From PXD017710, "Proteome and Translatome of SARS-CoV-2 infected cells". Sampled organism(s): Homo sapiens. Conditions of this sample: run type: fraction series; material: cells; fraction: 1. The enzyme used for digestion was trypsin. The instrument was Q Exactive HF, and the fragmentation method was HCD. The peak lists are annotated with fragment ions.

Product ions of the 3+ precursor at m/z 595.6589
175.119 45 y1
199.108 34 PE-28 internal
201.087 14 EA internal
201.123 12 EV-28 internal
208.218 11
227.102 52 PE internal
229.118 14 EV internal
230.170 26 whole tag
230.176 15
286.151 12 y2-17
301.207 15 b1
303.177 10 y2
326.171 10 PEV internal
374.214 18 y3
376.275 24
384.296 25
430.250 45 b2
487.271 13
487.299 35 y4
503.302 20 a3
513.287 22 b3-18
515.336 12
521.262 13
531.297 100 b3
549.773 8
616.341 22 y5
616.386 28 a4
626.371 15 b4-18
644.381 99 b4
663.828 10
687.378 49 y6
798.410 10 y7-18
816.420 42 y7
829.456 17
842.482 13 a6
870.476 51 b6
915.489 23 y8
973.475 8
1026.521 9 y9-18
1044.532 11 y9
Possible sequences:
#1 (tmt)-AETLPEVEAELAQR - confident, 99%
Monoisotopic mass: 1783.9519 Da | Explained intensity: 85%